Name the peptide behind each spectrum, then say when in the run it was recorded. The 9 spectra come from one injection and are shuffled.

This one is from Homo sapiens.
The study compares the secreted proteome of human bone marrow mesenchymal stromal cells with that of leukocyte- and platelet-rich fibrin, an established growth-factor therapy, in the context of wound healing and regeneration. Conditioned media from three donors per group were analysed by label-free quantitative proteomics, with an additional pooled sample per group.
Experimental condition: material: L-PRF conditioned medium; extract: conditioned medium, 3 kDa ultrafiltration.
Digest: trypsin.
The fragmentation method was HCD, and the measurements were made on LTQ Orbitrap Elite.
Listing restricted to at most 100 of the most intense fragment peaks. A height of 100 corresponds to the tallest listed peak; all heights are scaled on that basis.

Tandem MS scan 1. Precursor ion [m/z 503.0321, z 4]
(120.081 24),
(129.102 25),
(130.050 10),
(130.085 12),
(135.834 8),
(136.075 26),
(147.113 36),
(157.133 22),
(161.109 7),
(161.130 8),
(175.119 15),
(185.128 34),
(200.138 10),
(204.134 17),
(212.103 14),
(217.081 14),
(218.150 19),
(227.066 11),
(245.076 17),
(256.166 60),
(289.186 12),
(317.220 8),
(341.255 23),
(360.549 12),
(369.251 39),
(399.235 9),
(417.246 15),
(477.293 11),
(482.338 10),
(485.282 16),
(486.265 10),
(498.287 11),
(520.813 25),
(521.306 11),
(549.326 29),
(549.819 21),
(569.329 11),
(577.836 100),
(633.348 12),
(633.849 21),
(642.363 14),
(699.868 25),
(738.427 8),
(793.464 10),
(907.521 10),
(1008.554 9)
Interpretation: LAALLEDEGGSGRPLLQAAK (prob. 99%)
What each peak is: 129.102 is y1-H2O; 130.085 is y1-NH3; 147.113 is y1; 157.133 is a2; 185.128 is b2; 200.138 is y2-H2O; 217.081 is internal ED-CO; 218.150 is y2; 227.066 is internal ED-H2O; 245.076 is internal ED; 256.166 is b3; 289.186 is y3; 341.255 is a4; 369.251 is b4; 399.235 is y4-H2O; 417.246 is y4; 477.293 is y9++; 482.338 is b5; 520.813 is y10++; 549.326 is y11++; 569.329 is y12-NH3++; 577.836 is y12++; 633.348 is y13-H2O++; 633.849 is y13-NH3++; 642.363 is y13++; 699.868 is y14++
tR = 75.5 min

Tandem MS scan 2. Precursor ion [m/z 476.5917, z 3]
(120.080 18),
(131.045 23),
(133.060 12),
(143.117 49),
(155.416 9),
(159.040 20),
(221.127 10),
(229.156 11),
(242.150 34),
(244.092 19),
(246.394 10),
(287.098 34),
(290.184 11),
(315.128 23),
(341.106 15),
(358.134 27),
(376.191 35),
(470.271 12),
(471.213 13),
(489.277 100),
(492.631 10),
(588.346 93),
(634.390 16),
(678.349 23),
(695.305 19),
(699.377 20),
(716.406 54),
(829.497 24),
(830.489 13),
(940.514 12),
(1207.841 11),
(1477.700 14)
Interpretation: (carb)-DQALQLQVLNSR (prob. 85%)
What each peak is: 131.045 is a1; 159.040 is b1; 242.150 is internal LQ; 287.098 is b2; 341.106 is b3-NH3; 358.134 is b3; 376.191 is y3; 470.271 is y8-H2O++; 471.213 is b4; 489.277 is y4; 588.346 is y5; 699.377 is y6-NH3; 716.406 is y6; 829.497 is y7; 940.514 is y8-NH3
tR = 108.9 min

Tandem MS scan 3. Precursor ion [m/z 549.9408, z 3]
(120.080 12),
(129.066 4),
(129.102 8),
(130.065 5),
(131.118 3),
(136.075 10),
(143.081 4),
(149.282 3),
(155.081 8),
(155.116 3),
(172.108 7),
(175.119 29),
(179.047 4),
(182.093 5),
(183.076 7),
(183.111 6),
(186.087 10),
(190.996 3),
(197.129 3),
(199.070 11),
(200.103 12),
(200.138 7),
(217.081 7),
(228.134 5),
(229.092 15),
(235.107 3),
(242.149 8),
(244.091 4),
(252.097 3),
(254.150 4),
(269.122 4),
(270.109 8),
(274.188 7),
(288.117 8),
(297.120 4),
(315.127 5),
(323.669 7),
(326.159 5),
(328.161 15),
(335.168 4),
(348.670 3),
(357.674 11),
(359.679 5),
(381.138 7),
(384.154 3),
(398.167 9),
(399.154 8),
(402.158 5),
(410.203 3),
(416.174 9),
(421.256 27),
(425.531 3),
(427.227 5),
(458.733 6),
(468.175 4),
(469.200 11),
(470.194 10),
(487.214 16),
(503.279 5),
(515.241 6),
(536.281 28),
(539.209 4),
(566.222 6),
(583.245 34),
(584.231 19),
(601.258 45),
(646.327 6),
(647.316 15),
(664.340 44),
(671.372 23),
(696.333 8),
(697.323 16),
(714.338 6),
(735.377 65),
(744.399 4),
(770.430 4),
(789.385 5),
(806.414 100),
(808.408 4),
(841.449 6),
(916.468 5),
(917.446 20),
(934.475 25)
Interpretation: QASEANLQAAQDFVR (prob. 99%)
What each peak is: 120.080 is immonium F; 143.081 is internal AA; 172.108 is a2; 175.119 is y1; 182.093 is b2-H2O; 183.076 is b2-NH3; 186.087 is internal AN; 199.070 is internal SE-H2O; 200.103 is b2; 200.138 is internal NL-CO; 217.081 is internal SE; 228.134 is internal NL; 242.149 is internal LQ; 244.091 is internal QD; 269.122 is b3-H2O; 270.109 is b3-NH3; 274.188 is y2; 288.117 is internal ASE; 297.120 is internal EAN-H2O; 315.127 is internal EAN; 323.669 is y5-H2O++; 359.679 is y6-NH3++; 398.167 is b4-H2O; 399.154 is b4-NH3; 402.158 is internal SEAN; 416.174 is b4; 421.256 is y3; 427.227 is internal ANLQ; 458.733 is y8-H2O++; 469.200 is b5-H2O; 487.214 is b5; 536.281 is y4; 583.245 is b6-H2O; 584.231 is b6-NH3; 601.258 is b6; 646.327 is y5-H2O; 647.316 is y5-NH3; 664.340 is y5; 696.333 is b7-H2O; 714.338 is b7; 735.377 is y6; 789.385 is y7-NH3; 806.414 is y7; 916.468 is y8-H2O; 917.446 is y8-NH3; 934.475 is y8
tR = 66.4 min

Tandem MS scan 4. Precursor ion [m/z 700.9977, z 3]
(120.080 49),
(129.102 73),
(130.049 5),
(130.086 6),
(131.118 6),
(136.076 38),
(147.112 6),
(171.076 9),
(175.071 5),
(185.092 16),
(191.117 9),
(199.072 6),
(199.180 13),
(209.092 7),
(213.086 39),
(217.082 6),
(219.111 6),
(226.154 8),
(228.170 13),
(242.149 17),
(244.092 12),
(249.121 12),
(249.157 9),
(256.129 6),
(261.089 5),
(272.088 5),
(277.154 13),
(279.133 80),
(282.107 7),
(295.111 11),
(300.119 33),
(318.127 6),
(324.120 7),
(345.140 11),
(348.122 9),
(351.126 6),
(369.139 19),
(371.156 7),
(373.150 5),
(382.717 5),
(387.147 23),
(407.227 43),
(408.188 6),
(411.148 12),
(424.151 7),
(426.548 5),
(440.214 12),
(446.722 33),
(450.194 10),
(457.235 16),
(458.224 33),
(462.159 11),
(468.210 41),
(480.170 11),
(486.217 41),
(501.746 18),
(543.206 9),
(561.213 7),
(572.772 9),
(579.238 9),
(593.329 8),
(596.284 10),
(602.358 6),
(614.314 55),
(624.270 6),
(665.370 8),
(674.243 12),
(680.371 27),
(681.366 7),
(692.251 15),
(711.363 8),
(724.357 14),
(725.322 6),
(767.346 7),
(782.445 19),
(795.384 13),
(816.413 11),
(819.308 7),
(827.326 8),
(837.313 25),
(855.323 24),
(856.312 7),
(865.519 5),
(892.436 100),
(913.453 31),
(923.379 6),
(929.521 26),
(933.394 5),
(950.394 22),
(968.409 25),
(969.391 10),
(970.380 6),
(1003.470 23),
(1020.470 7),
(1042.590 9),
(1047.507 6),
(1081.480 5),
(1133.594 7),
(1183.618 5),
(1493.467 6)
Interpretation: GGETSEMYLIQPDSSVKPY (prob. 99%)
What each peak is: 136.076 is immonium Y; 244.092 is b3; 279.133 is y2; 282.107 is internal PDS-H2O; 300.119 is internal PDS; 318.127 is internal ETS; 345.140 is b4; 348.122 is internal SEM; 387.147 is internal PDSS; 407.227 is y3; 424.151 is internal EMY; 446.722 is y8++; 486.217 is internal PDSSV; 501.746 is y9-H2O++; 543.206 is b6-H2O; 561.213 is b6; 593.329 is y5; 614.314 is internal PDSSVK; 674.243 is b7-H2O; 692.251 is b7; 795.384 is y7; 827.326 is a8; 837.313 is b8-H2O; 855.323 is b8; 892.436 is y8; 950.394 is b9-H2O; 968.409 is b9; 1003.470 is y9-NH3; 1081.480 is b10; 1133.594 is y10
tR = 98.6 min

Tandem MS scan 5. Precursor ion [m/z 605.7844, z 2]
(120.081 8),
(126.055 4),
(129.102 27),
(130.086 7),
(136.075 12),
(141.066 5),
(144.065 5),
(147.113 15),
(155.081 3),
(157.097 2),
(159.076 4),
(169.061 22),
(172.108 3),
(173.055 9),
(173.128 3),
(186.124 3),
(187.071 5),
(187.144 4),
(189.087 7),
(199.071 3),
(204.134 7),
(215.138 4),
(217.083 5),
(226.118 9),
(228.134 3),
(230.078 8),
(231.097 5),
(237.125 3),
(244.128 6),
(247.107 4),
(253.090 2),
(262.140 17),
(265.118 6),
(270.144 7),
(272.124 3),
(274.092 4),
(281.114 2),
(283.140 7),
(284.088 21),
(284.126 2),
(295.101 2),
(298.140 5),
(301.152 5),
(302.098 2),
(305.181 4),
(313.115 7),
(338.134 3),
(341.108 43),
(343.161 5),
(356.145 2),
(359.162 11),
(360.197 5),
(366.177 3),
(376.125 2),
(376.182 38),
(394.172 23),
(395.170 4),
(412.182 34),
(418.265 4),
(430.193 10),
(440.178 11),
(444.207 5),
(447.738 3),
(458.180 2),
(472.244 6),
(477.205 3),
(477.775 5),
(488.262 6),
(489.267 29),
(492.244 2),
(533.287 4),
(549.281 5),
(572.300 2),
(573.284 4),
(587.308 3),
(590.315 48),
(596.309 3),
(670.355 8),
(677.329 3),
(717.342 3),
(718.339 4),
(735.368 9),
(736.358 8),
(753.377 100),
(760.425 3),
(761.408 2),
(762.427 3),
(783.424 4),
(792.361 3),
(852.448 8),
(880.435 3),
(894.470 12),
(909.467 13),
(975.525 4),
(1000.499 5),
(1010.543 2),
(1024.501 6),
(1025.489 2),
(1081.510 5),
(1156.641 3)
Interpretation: EGDGVYTLNDK (prob. 99%)
What each peak is: 129.102 is y1-H2O; 130.086 is y1-NH3; 136.075 is immonium Y; 147.113 is y1; 157.097 is internal GV; 159.076 is a2; 169.061 is b2-H2O; 173.055 is internal GD; 187.071 is b2; 187.144 is internal TL-CO; 215.138 is internal TL; 228.134 is internal LN; 230.078 is internal ND; 237.125 is internal YT-CO; 244.128 is y2-H2O; 247.107 is internal YT-H2O; 262.140 is y2; 265.118 is internal YT; 272.124 is internal DGV; 284.088 is b3-H2O; 302.098 is b3; 341.108 is b4-H2O; 343.161 is internal LND; 376.182 is y3; 440.178 is b5-H2O; 444.207 is internal TLND; 472.244 is y4-NH3; 489.267 is y4; 492.244 is internal YTLN; 572.300 is y5-H2O; 573.284 is y5-NH3; 590.315 is y5; 735.368 is y6-H2O; 736.358 is y6-NH3; 753.377 is y6; 852.448 is y7; 909.467 is y8; 1024.501 is y9; 1081.510 is y10
tR = 36.2 min

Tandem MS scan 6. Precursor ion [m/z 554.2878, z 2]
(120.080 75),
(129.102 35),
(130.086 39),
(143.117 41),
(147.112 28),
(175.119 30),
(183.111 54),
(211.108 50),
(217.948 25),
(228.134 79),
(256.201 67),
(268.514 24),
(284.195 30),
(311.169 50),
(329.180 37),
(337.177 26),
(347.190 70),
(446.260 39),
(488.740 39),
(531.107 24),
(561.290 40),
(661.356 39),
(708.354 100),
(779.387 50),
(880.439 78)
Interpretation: LNTAFDVAEK (prob. 99%)
What each peak is: 120.080 is immonium F; 129.102 is y1-H2O; 130.086 is y1-NH3; 147.112 is y1; 211.108 is b2-NH3; 228.134 is b2; 311.169 is b3-H2O; 329.180 is b3; 347.190 is y3; 446.260 is y4; 488.740 is y9-H2O++; 561.290 is y5; 708.354 is y6; 779.387 is y7; 880.439 is y8
tR = 127.1 min

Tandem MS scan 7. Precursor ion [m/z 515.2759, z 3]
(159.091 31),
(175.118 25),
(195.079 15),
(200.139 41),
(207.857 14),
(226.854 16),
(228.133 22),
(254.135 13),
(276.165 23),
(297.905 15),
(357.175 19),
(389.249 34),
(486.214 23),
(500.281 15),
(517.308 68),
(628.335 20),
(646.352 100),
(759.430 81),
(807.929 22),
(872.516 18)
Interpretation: NLEEWILEQLTR (prob. 99%)
What each peak is: 159.091 is immonium W; 175.118 is y1; 200.139 is a2; 228.133 is b2; 276.165 is y2; 357.175 is b3; 389.249 is y3; 486.214 is b4; 500.281 is y4-NH3; 517.308 is y4; 628.335 is y5-H2O; 646.352 is y5; 759.430 is y6; 872.516 is y7
tR = 160.5 min

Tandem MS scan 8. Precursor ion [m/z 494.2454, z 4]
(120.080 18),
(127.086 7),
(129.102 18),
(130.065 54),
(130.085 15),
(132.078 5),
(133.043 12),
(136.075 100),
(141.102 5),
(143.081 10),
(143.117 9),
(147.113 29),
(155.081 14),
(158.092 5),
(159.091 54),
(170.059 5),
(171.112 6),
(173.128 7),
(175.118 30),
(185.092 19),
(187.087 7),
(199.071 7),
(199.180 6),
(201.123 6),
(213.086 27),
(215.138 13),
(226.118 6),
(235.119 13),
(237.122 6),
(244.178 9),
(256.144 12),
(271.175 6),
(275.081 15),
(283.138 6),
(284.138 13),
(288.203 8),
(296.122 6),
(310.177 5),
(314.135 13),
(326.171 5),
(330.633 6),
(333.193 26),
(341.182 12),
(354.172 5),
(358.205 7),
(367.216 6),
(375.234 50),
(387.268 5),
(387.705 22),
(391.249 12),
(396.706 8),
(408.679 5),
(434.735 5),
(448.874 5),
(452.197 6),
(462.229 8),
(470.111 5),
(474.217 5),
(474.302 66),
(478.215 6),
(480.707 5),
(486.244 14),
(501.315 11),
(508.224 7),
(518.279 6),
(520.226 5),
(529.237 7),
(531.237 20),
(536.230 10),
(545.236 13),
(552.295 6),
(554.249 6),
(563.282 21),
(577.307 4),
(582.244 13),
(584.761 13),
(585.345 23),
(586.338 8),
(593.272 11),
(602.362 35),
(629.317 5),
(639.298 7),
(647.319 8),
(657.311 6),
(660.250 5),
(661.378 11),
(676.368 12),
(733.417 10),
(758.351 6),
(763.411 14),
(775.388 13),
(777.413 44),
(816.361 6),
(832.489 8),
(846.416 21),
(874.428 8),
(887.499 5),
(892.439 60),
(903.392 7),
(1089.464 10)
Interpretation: GGC(cam)VAHPHSWPWQVSLR (prob. 99%)
What each peak is: 133.043 is immonium C(cam); 158.092 is y1-NH3; 159.091 is immonium W; 175.118 is y1; 271.175 is y2-NH3; 275.081 is b3; 288.203 is y2; 358.205 is y3-NH3; 375.234 is y3; 408.679 is b8++; 434.735 is y7-NH3++; 452.197 is b9++; 474.302 is y4; 536.230 is b10-H2O++; 545.236 is b10++; 554.249 is a6; 582.244 is b6; 584.761 is b11-H2O++; 602.362 is y5; 816.361 is b8; 903.392 is b9; 1089.464 is b10
tR = 64.5 min

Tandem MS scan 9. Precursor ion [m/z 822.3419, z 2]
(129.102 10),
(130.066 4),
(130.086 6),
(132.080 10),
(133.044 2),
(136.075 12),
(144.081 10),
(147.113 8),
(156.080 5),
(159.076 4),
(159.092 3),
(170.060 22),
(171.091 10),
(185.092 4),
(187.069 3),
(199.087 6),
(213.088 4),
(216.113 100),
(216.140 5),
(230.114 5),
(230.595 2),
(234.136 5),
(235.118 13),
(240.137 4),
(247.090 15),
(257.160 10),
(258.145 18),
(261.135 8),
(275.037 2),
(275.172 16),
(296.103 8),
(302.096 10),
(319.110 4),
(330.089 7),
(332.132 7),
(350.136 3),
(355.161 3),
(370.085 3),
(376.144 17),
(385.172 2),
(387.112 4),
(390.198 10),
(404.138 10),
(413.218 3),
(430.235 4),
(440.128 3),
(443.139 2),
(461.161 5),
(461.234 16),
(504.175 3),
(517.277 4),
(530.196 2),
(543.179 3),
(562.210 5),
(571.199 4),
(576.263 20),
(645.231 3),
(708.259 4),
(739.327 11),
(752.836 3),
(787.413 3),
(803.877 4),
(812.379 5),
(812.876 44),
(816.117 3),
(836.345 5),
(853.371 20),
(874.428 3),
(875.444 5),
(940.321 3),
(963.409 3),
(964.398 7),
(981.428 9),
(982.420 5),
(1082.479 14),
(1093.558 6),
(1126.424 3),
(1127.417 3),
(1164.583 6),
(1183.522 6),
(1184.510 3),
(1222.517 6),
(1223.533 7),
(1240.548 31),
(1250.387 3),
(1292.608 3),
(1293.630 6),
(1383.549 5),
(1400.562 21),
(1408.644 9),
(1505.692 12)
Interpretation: (cam)-WC(cam)GTTQNYDADQK (prob. 85%)
What each peak is: 129.102 is y1-H2O; 130.086 is y1-NH3; 133.044 is immonium C(cam); 136.075 is immonium Y; 147.113 is y1; 159.076 is internal GT; 159.092 is immonium W; 216.113 is a1; 230.114 is internal TQ; 257.160 is y2-H2O; 258.145 is y2-NH3; 275.172 is y2; 302.096 is internal DAD; 319.110 is internal C(cam)GT; 350.136 is internal YDA; 376.144 is a2; 390.198 is y3; 404.138 is b2; 461.161 is b3; 461.234 is y4; 562.210 is b4; 576.263 is y5; 739.327 is y6; 836.345 is y7-NH3; 853.371 is y7; 963.409 is y8-H2O; 964.398 is y8-NH3; 981.428 is y8; 1082.479 is y9; 1183.522 is y10; 1223.533 is y11-NH3; 1240.548 is y11; 1383.549 is y12-NH3; 1400.562 is y12
tR = 30.1 min